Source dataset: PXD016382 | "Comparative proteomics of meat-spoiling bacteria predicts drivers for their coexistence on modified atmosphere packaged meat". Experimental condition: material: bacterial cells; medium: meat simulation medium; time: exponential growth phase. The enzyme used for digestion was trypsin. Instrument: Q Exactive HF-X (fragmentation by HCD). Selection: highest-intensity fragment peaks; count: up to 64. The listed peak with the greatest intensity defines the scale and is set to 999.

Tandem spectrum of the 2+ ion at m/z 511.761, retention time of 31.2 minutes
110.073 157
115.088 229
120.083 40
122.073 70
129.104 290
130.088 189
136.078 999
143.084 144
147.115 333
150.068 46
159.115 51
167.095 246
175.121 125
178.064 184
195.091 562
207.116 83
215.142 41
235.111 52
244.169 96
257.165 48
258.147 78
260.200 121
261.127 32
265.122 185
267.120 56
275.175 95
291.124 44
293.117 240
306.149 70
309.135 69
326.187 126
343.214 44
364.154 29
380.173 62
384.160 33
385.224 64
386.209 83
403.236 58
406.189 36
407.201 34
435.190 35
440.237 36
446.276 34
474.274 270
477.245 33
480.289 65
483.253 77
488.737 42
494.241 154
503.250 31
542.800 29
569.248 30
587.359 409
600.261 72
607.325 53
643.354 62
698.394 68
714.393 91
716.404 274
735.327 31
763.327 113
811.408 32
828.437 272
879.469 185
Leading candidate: GHNAYGYLK (probable, 90%)
Modifications: none | Calculated mass: 1021.4981 Da | Share of listed intensity explained: 51% | Cleavages seen: 8 of 8 | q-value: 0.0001 | Measured neutral mass: 1021.507 Da
Fragment matches: H immonium at 110.073, y1-H2O at 129.104, y1-NH3 at 130.088, Y immonium at 136.078, y1 at 147.115, a2 at 167.095, b2 at 195.091, int. AY-CO at 207.116, int. AY at 235.111, y2 at 260.200, b3-H2O at 291.124, b3 at 309.135, b4 at 380.173, int. YGY at 384.160, y4 at 480.289, y8^2 at 483.253, precursor-NH3^2 at 503.250, b6 at 600.261, y5 at 643.354, y6 at 714.393, a7 at 735.327, b7 at 763.327, y7-NH3 at 811.408, y7 at 828.437
Another precursor seems to contribute: AAYELAQQK (2+), giving b2 at 143.084, y2 at 275.175, b3 at 306.149, y3 at 403.236, y4 at 474.274, y5 at 587.359, y6 at 716.404, y7 at 879.469